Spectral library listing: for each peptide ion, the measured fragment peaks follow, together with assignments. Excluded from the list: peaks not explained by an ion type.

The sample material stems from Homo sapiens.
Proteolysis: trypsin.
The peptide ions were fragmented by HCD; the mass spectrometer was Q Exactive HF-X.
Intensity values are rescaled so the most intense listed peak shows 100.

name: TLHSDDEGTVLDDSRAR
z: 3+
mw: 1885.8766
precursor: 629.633
peaks:
- mz: 175.119
  abundance: 11
  annotation: "y1"
- mz: 187.144
  abundance: 36
  annotation: "a2"
- mz: 215.138
  abundance: 5
  annotation: "b2"
- mz: 245.148
  abundance: 22
  annotation: "y4++"
- mz: 302.662
  abundance: 12
  annotation: "y5++"
- mz: 334.186
  abundance: 4
  annotation: "b3-H2O"
- mz: 352.197
  abundance: 18
  annotation: "b3"
- mz: 489.290
  abundance: 7
  annotation: "y4"
- mz: 545.288
  abundance: 7
  annotation: "y10++"
- mz: 558.255
  abundance: 100
  annotation: "y15+++"
- mz: 595.946
  abundance: 5
  annotation: "y16+++"
- mz: 604.309
  abundance: 4
  annotation: "y5"
- mz: 609.806
  abundance: 13
  annotation: "y11++"
- mz: 623.628
  abundance: 10
  annotation: "parent-H2O+++"
- mz: 667.322
  abundance: 16
  annotation: "y12++"
- mz: 724.834
  abundance: 17
  annotation: "y13++"
- mz: 759.339
  abundance: 5
  annotation: "y14-H2O++"
- mz: 768.348
  abundance: 73
  annotation: "y14++"
- mz: 815.397
  abundance: 5
  annotation: "y7-NH3"
- mz: 827.871
  abundance: 4
  annotation: "y15-H2O++"
- mz: 828.371
  abundance: 6
  annotation: "y15-NH3++"
- mz: 836.876
  abundance: 30
  annotation: "y15++"
Reliability: 99%

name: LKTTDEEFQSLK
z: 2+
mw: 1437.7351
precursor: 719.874
peaks:
- mz: 101.071
  abundance: 2
  annotation: "immonium Q"
- mz: 120.081
  abundance: 3
  annotation: "immonium F"
- mz: 129.102
  abundance: 100
  annotation: "y1-H2O"
- mz: 130.086
  abundance: 2
  annotation: "y1-NH3"
- mz: 147.112
  abundance: 7
  annotation: "y1"
- mz: 225.158
  abundance: 2
  annotation: "b2-NH3"
- mz: 242.186
  abundance: 20
  annotation: "b2"
- mz: 260.195
  abundance: 3
  annotation: "y2"
- mz: 325.223
  abundance: 1
  annotation: "b3-H2O"
- mz: 343.232
  abundance: 4
  annotation: "b3"
- mz: 347.227
  abundance: 4
  annotation: "y3"
- mz: 475.284
  abundance: 2
  annotation: "y4"
- mz: 559.305
  abundance: 2
  annotation: "b5"
- mz: 622.351
  abundance: 2
  annotation: "y5"
- mz: 654.321
  abundance: 2
  annotation: "y11-H2O++"
- mz: 663.332
  abundance: 11
  annotation: "y11++"
- mz: 710.864
  abundance: 6
  annotation: "parent-H2O++"
- mz: 751.387
  abundance: 3
  annotation: "y6"
- mz: 880.444
  abundance: 5
  annotation: "y7"
- mz: 995.470
  abundance: 5
  annotation: "y8"
- mz: 1096.513
  abundance: 10
  annotation: "y9"
- mz: 1161.546
  abundance: 1
  annotation: "b10-H2O"
- mz: 1179.553
  abundance: 5
  annotation: "b10"
- mz: 1180.541
  abundance: 2
  annotation: "y10-NH3"
- mz: 1197.559
  abundance: 29
  annotation: "y10"
Reliability: 99%

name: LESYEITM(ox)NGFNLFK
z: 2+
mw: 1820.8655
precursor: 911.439
peaks:
- mz: 129.103
  abundance: 98
  annotation: "y1-H2O"
- mz: 130.086
  abundance: 25
  annotation: "y1-NH3"
- mz: 136.076
  abundance: 89
  annotation: "immonium Y"
- mz: 147.113
  abundance: 45
  annotation: "y1"
- mz: 215.139
  abundance: 78
  annotation: "a2"
- mz: 217.082
  abundance: 13
  annotation: "int. ES"
- mz: 223.107
  abundance: 46
  annotation: "int. SY-CO"
- mz: 228.133
  abundance: 10
  annotation: "int. NL"
- mz: 243.134
  abundance: 100
  annotation: "b2"
- mz: 251.101
  abundance: 36
  annotation: "int. SY"
- mz: 293.112
  abundance: 24
  annotation: "int. YE"
- mz: 294.181
  abundance: 41
  annotation: "y2"
- mz: 312.156
  abundance: 41
  annotation: "b3-H2O"
- mz: 330.167
  abundance: 38
  annotation: "b3"
- mz: 362.131
  abundance: 21
  annotation: "int. ESY-H2O"
- mz: 380.146
  abundance: 34
  annotation: "int. ESY"
- mz: 407.265
  abundance: 13
  annotation: "y3"
- mz: 465.230
  abundance: 13
  annotation: "a4"
- mz: 475.216
  abundance: 13
  annotation: "b4-H2O"
- mz: 493.225
  abundance: 15
  annotation: "b4"
- mz: 521.306
  abundance: 21
  annotation: "y4"
- mz: 604.255
  abundance: 10
  annotation: "b5-H2O"
- mz: 622.268
  abundance: 20
  annotation: "b5"
- mz: 725.391
  abundance: 20
  annotation: "y6"
- mz: 839.447
  abundance: 26
  annotation: "y7"
- mz: 902.425
  abundance: 12
  annotation: "parent-H2O++"
- mz: 922.469
  abundance: 13
  annotation: "y8-CH4SO"
- mz: 986.474
  abundance: 21
  annotation: "y8"
- mz: 1023.530
  abundance: 42
  annotation: "y9-CH4SO"
- mz: 1087.527
  abundance: 62
  annotation: "y9"
- mz: 1200.599
  abundance: 34
  annotation: "y10"
- mz: 1311.631
  abundance: 9
  annotation: "y11-H2O"
- mz: 1312.633
  abundance: 10
  annotation: "y11-NH3"
- mz: 1329.630
  abundance: 22
  annotation: "y11"
- mz: 1579.731
  abundance: 10
  annotation: "y13"
Reliability: 99%

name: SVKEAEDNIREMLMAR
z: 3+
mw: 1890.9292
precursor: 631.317
peaks:
- mz: 159.113
  abundance: 77
  annotation: "a2"
- mz: 169.096
  abundance: 3
  annotation: "b2-H2O"
- mz: 175.119
  abundance: 20
  annotation: "y1"
- mz: 187.106
  abundance: 14
  annotation: "b2"
- mz: 444.246
  abundance: 9
  annotation: "b4"
- mz: 567.299
  abundance: 24
  annotation: "y9++"
- mz: 569.283
  abundance: 61
  annotation: "y14+++"
- mz: 602.302
  abundance: 3
  annotation: "y15+++"
- mz: 621.312
  abundance: 3
  annotation: "y5"
- mz: 624.814
  abundance: 12
  annotation: "y10++"
- mz: 625.633
  abundance: 4
  annotation: "parent-NH3+++"
- mz: 689.337
  abundance: 14
  annotation: "y11++"
- mz: 724.852
  abundance: 64
  annotation: "y12++"
- mz: 780.366
  abundance: 14
  annotation: "y13-H2O++"
- mz: 789.372
  abundance: 100
  annotation: "y13++"
- mz: 853.420
  abundance: 71
  annotation: "y14++"
Reliability: 99%

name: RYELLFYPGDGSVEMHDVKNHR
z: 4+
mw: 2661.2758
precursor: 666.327
peaks:
- mz: 270.109
  abundance: 9
  annotation: "int. PGD"
- mz: 559.929
  abundance: 62
  annotation: "y15+++"
- mz: 562.293
  abundance: 12
  annotation: "b4"
- mz: 653.377
  abundance: 13
  annotation: "y5"
- mz: 657.363
  abundance: 8
  annotation: "b5-H2O"
- mz: 675.384
  abundance: 51
  annotation: "b5"
- mz: 704.843
  abundance: 20
  annotation: "y12++"
- mz: 762.346
  abundance: 14
  annotation: "y13++"
- mz: 768.401
  abundance: 12
  annotation: "y6"
- mz: 790.862
  abundance: 42
  annotation: "y14++"
- mz: 794.448
  abundance: 17
  annotation: "a6"
- mz: 822.449
  abundance: 94
  annotation: "b6"
- mz: 830.877
  abundance: 12
  annotation: "y15-NH3++"
- mz: 839.387
  abundance: 100
  annotation: "y15++"
- mz: 879.416
  abundance: 10
  annotation: "b15++"
- mz: 905.461
  abundance: 16
  annotation: "y7"
- mz: 985.517
  abundance: 40
  annotation: "b7"
- mz: 1036.509
  abundance: 9
  annotation: "y8"
- mz: 1165.549
  abundance: 9
  annotation: "y9"
Reliability: 99%